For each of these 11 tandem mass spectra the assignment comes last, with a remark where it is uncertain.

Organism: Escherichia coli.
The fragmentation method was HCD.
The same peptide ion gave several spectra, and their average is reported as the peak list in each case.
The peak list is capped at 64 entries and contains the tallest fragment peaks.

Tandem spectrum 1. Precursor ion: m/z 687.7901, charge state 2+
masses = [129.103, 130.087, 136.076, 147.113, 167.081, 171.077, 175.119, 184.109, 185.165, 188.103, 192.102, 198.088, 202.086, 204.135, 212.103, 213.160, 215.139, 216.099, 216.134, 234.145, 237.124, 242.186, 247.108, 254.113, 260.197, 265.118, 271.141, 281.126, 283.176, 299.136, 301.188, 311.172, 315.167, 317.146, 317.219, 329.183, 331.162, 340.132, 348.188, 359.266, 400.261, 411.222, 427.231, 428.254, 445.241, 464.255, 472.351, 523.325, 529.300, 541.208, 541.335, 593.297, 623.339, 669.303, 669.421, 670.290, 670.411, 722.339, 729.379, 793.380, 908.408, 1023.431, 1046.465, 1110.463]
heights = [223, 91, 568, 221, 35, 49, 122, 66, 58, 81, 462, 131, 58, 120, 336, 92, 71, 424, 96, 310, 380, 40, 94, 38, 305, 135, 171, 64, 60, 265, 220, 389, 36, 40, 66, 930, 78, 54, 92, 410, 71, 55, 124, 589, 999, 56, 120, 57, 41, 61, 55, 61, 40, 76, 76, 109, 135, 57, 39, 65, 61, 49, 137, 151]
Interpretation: YTSDDAEEM[Oxidation]IGK (confidence 0.99)
Matched intensity: 25%
Backbone bonds with an ion: 10 of 11
Peak identities: 129.103: y1-H2O; 130.087: y1-NH3; 136.076: Imm-Y; 147.113: y1; 204.135: y2; 237.124: a2; 247.108: b2-H2O; 265.118: b2; 317.219: y3; 400.261: y4-CH4SO; 464.255: y4; 529.300: y5-CH4SO; 593.297: y5; 722.339: y6; 729.379: y7-CH4SO; 793.380: y7; 908.408: y8; 1023.431: y9; 1046.465: y10-CH4SO; 1110.463: y10

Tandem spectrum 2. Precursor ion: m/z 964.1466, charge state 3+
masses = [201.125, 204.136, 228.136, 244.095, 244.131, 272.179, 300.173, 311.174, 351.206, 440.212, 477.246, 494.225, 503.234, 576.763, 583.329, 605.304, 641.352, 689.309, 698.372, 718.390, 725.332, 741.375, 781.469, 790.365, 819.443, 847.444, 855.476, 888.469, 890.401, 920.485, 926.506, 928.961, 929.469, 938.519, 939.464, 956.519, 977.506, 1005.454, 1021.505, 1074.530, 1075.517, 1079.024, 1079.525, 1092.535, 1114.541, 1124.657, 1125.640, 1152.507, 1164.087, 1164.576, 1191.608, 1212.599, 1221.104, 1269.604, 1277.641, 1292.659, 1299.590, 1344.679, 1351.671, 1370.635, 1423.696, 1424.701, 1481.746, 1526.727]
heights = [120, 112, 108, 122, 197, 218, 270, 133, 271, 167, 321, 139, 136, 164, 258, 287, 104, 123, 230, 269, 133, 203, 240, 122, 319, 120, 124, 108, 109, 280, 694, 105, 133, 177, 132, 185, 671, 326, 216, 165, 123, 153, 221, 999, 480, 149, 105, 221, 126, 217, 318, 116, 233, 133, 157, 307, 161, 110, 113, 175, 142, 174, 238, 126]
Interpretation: WLVGGGALTTPVN[Deamidated]EAMTVDGTTLQSQSR (confidence 0.99)
Matched intensity: 41%
Backbone bonds with an ion: 14 of 27
Peak identities: 201.125: internal TV; 272.179: a2; 300.173: b2; 477.246: y4; 605.304: y5; 641.352: b7; 718.390: y6; 819.443: y7; 855.476: b9; 920.485: y8; 938.519: b10-H2O; 956.519: b10; 977.506: y9; 1074.530: y10-H2O; 1075.517: y10-NH3; 1092.535: y10; 1191.608: y11; 1292.659: y12; 1423.696: y13; 1424.701: y13 M+1

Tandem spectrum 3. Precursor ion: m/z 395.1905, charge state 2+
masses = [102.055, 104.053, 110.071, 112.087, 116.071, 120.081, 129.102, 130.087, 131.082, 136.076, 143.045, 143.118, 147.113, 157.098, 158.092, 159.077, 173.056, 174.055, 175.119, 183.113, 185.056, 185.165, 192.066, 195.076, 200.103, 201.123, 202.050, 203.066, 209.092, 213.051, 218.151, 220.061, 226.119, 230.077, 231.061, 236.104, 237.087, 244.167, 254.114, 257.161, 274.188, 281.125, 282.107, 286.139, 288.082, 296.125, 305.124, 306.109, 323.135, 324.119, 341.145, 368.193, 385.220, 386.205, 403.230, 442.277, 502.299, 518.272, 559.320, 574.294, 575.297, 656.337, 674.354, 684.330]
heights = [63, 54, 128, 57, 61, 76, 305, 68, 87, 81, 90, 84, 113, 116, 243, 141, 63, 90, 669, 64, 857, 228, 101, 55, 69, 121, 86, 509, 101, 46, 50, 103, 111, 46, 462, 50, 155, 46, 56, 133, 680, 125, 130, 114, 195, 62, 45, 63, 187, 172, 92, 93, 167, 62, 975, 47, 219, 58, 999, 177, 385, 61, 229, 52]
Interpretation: DDGVEVR (confidence 0.99)
Matched intensity: 56%
Backbone bonds with an ion: 6 of 6
From protein: ATP-dependent RNA helicase DeaD (deaD, P0A9P6)
Organism: Escherichia coli
Peak identities: 102.055: Imm-E; 112.087: Imm-R-NH3; 129.102: internal GV-CO; 157.098: internal GV; 158.092: y1-NH3; 173.056: internal DG; 175.119: y1; 203.066: a2; 213.051: b2-H2O; 231.061: b2; 257.161: y2-NH3; 274.188: y2; 286.139: internal GVE; 288.082: b3; 385.220: y3-H2O; 386.205: y3-NH3; 403.230: y3; 502.299: y4; 559.320: y5; 656.337: y6-H2O; 674.354: y6

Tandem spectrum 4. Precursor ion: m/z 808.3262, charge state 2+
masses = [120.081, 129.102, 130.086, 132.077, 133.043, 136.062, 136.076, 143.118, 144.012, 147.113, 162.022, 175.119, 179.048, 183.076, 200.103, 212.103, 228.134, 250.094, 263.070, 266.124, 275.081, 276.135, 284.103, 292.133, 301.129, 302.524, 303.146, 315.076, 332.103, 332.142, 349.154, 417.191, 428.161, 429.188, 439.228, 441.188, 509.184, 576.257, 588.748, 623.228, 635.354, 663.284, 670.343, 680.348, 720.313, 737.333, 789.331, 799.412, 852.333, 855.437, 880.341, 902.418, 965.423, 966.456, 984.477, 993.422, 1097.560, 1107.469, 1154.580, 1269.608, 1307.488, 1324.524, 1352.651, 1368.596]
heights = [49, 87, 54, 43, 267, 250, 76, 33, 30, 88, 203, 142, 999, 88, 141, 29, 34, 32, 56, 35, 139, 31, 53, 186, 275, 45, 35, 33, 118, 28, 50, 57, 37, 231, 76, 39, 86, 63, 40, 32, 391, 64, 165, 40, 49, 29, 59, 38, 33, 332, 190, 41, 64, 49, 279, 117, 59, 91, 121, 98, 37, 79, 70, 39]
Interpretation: YHQFSGC[Carbamidomethyl]INC[Carbamidomethyl]GLC[Carbamidomethyl] (confidence 0.99)
Matched intensity: 45%
Backbone bonds with an ion: 11 of 12
From protein: Fumarate reductase iron-sulfur subunit (frdB, P0AC47)
Organism: Escherichia coli
Peak identities: 120.081: Imm-F; 133.043: Imm-C(cam); 136.076: Imm-Y; 179.048: y1; 292.133: y2; 301.129: b2; 332.103: internal NC[Carbamidomethyl]G; 349.154: y3; 429.188: b3; 509.184: y4; 576.257: b4; 623.228: y5; 663.284: b5; 720.313: b6; 880.341: b7; 965.423: a8; 993.422: b8; 1107.469: b9; 1307.488: b11-NH3; 1324.524: b11

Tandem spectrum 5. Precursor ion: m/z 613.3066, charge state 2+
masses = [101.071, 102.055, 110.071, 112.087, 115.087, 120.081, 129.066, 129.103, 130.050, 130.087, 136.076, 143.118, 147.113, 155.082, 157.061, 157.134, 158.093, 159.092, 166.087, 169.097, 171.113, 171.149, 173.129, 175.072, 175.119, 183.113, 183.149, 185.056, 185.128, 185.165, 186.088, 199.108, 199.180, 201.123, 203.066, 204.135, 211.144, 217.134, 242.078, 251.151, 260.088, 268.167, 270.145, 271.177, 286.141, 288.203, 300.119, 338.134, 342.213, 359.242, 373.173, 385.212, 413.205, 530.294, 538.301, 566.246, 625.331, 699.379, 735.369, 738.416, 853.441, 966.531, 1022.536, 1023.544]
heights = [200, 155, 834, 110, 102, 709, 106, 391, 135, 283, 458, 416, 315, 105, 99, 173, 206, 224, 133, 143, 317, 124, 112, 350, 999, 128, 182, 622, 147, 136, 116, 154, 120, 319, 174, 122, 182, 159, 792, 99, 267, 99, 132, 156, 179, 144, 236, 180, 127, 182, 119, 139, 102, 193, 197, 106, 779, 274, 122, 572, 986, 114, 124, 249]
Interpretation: DSGLDISY[Oxidation]ALR (confidence 0.99)
Matched intensity: 58%
Backbone bonds with an ion: 9 of 10
From protein: Ketol-acid reductoisomerase (NADP(+)) (ilvC, P05793)
Organism: Escherichia coli
Peak identities: 112.087: Imm-R-NH3; 136.076: Imm-Y; 143.118: internal GL-CO; 157.134: internal AL-CO; 158.093: y1-NH3; 171.113: internal GL; 173.129: internal IS-CO; 175.072: a2; 175.119: y1; 183.113: internal IS-H2O; 185.056: b2-H2O; 185.128: internal AL; 201.123: internal IS; 203.066: b2; 242.078: b3-H2O; 260.088: b3; 271.177: y2-NH3; 286.141: internal GLD; 288.203: y2; 338.134: internal SY[Oxidation]A; 342.213: y3-NH3; 359.242: y3; 373.173: b4; 538.301: y4; 625.331: y5; 738.416: y6; 853.441: y7; 966.531: y8; 1023.544: y9

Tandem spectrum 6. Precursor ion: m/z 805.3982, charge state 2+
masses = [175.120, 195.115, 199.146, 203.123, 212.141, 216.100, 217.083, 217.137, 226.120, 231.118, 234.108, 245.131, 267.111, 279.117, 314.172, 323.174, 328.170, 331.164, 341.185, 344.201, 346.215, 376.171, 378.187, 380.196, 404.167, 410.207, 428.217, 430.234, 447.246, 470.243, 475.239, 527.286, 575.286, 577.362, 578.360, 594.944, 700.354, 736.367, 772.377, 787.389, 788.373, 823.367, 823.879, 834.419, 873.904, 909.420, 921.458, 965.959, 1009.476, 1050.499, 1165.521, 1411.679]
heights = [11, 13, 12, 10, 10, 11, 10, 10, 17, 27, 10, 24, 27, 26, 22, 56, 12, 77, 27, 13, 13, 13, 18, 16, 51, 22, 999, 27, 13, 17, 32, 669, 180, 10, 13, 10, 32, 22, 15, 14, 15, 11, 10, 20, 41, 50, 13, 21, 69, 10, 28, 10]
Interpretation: VVFVDESPM[Oxidation]AVASSR (confidence 0.90)
Matched intensity: 4%
Backbone bonds with an ion: 7 of 14
From protein: Ribosomal RNA large subunit methyltransferase G (rlmG, P42596)
Organism: Escherichia coli
Peak identities: 175.120: y1; 199.146: b2; 346.215: b3; 834.419: y8; 921.458: y9; 1050.499: y10; 1165.521: y11; 1411.679: y13

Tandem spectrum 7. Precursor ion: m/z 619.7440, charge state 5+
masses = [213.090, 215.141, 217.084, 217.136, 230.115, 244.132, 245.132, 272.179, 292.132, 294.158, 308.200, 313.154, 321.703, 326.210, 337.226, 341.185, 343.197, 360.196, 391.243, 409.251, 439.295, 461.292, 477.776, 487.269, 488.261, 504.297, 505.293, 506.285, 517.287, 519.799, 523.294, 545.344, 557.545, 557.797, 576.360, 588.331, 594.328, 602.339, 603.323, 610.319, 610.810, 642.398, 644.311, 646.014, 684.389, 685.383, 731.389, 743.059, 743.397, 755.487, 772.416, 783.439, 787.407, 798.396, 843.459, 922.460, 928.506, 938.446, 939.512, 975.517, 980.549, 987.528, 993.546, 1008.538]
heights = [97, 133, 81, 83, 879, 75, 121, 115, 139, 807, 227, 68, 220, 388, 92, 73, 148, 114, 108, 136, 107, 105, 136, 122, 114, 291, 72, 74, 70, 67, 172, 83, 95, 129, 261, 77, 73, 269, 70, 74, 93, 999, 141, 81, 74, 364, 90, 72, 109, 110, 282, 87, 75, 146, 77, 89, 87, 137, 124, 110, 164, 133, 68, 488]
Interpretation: YQGGHNAGHTLVINGEKTVLHLIPSGILR (confidence 0.60)
Peak identities: 292.132: b2; 321.703: y6(2+); 545.344: y5; 642.398: y6; 743.059: b21(3+); 743.397: b21(3+) M+1; 755.487: y7

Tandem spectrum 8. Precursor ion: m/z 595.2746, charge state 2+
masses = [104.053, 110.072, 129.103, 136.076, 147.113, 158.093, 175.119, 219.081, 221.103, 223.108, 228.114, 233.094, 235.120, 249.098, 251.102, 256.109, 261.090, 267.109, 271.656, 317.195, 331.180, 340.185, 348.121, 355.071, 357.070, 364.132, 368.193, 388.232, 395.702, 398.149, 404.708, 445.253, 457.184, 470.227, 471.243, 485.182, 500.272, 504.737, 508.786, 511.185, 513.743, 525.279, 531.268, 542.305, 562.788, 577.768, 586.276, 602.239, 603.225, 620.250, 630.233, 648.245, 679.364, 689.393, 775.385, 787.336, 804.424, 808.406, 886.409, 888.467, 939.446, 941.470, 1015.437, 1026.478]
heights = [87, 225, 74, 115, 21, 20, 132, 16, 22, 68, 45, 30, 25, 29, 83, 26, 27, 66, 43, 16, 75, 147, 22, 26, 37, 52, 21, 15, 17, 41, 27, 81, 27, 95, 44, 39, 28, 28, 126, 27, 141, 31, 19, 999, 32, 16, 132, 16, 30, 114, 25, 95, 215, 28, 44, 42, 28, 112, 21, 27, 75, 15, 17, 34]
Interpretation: YSMEHPGAAAR (confidence 0.99)
Matched intensity: 78%
Backbone bonds with an ion: 9 of 10
From protein: Large ribosomal subunit protein uL10 (rplJ, P0A7J3)
Organism: Escherichia coli
Peak identities: 104.053: Imm-M; 110.072: Imm-H; 136.076: Imm-Y; 158.093: y1-NH3; 175.119: y1; 219.081: internal SM; 223.108: a2; 233.094: b2-H2O; 235.120: internal HP; 249.098: internal EH-H2O; 251.102: b2; 261.090: internal ME; 267.109: internal EH; 271.656: y6(2+); 317.195: y3; 340.185: y7(2+); 348.121: internal SME; 364.132: b3-H2O; 368.193: internal PGAAA; 388.232: y4; 395.702: y8-H2O(2+); 398.149: internal MEH; 404.708: y8(2+); 445.253: y5; 470.227: y9(2+); 485.182: internal SMEH; 504.737: y10-H2O(2+); 511.185: b4; 513.743: y10(2+); 525.279: y6-NH3; 542.305: y6; 620.250: a5; 630.233: b5-H2O; 648.245: b5; 679.364: y7; 808.406: y8; 939.446: y9; 1015.437: b10; 1026.478: y10

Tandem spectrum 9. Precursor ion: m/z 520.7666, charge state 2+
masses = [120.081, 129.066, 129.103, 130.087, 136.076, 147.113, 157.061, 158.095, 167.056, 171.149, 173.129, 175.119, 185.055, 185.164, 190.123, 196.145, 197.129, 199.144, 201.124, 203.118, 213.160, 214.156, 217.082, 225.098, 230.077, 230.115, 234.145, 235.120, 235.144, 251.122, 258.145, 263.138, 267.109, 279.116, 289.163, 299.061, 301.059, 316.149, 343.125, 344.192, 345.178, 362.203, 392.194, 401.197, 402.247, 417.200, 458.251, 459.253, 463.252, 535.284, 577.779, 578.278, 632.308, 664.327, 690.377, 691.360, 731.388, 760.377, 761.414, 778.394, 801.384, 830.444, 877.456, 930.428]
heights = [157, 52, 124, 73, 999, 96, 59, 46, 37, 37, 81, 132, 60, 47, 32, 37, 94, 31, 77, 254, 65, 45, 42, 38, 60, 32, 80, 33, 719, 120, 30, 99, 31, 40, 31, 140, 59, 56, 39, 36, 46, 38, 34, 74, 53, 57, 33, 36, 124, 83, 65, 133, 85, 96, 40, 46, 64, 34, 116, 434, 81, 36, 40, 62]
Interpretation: YVSLDTQSK (confidence 0.99)
Matched intensity: 56%
Backbone bonds with an ion: 8 of 8
From protein: Peptidase T (pepT, P29745)
Organism: Escherichia coli
Peak identities: 129.103: y1-H2O; 130.087: y1-NH3; 136.076: Imm-Y; 147.113: y1; 173.129: internal SL-CO; 201.124: internal SL; 217.082: internal DT; 230.115: internal TQ; 234.145: y2; 235.144: a2; 263.138: b2; 316.149: internal SLD; 344.192: y3-H2O; 345.178: y3-NH3; 362.203: y3; 417.200: internal SLDT; 463.252: b4; 578.278: b5; 691.360: y6; 760.377: y7-H2O; 778.394: y7; 877.456: y8

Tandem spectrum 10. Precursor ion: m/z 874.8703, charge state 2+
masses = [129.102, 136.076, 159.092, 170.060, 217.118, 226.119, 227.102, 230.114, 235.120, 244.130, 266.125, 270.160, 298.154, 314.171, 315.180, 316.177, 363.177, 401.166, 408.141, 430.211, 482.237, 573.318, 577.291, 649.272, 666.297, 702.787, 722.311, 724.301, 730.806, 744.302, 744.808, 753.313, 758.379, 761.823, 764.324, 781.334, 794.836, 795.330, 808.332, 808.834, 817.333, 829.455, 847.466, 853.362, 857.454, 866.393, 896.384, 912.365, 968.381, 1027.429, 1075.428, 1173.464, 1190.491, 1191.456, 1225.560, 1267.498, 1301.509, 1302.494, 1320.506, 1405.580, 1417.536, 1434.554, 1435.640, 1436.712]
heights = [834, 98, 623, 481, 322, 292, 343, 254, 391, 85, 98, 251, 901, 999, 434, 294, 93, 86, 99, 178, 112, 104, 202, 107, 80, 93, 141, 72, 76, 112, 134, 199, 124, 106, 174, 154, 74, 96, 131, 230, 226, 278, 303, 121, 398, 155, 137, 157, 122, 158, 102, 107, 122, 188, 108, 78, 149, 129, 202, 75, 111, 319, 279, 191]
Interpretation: WKDEYMDQGNHTQP (confidence 0.99)
Matched intensity: 46%
Backbone bonds with an ion: 10 of 13
Peak identities: 136.076: Imm-Y; 159.092: Imm-W; 226.119: y2-H2O; 227.102: y2-NH3; 230.114: internal TQ; 244.130: y2; 298.154: b2-NH3; 315.180: b2; 408.141: internal DEY; 430.211: b3; 482.237: y4; 702.787: b11(2+); 722.311: b5; 744.302: b12-H2O(2+); 744.808: b12-NH3(2+); 753.313: b12(2+); 764.324: y7-NH3; 808.332: b13-H2O(2+); 808.834: b13-NH3(2+); 817.333: b13(2+); 853.362: b6; 896.384: y8; 968.381: b7; 1027.429: y9; 1173.464: y10-NH3; 1190.491: y10; 1267.498: b10; 1301.509: y11-H2O; 1302.494: y11-NH3; 1417.536: y12-NH3; 1434.554: y12

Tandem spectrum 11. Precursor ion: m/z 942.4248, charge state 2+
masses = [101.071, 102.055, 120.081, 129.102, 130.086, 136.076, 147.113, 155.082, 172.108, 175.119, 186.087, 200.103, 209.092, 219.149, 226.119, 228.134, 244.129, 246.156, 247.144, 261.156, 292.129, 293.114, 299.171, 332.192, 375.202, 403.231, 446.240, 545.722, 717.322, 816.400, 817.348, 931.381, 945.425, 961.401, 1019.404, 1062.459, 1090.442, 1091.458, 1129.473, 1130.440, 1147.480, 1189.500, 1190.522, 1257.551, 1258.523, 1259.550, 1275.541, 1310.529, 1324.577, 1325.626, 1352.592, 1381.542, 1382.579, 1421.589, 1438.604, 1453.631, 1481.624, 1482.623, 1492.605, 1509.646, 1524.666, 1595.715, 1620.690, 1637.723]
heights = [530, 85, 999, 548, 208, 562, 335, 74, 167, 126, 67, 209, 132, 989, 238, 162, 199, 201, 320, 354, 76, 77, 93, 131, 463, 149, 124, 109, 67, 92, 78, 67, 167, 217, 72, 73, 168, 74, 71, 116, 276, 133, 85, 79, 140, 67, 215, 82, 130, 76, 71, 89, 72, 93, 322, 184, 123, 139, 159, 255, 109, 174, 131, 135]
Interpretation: FVQAYQSDEVYEAANK, carrying a sodium ion in place of a proton (+21.982 Da) at an undetermined site (confidence 0.99)
From protein: D-methionine-binding lipoprotein MetQ (metQ, P28635)
Organism: Escherichia coli
Peak identities: 101.071: Imm-Q; 102.055: Imm-E; 120.081: Imm-F; 129.102: y1-H2O; 130.086: y1-NH3; 136.076: Imm-Y; 147.113: y1; 172.108: internal QA-CO; 186.087: internal AN; 200.103: internal QA; 219.149: a2; 228.134: internal VQ; 244.129: y2-NH3; 247.144: b2; 261.156: y2; 292.129: internal YQ; 299.171: internal VQA; 332.192: y3; 375.202: b3; 403.231: y4; 446.240: b4; 717.322: y6; 816.400: y7; 945.425: y8; 1129.473: y10-H2O; 1147.480: y10; 1257.551: y11-H2O; 1258.523: y11-NH3; 1275.541: y11; 1421.589: y12-NH3; 1438.604: y12; 1453.631: a12; 1481.624: b12; 1482.623: b12 M+1; 1492.605: y13-NH3; 1509.646: y13; 1620.690: y14-NH3; 1637.723: y14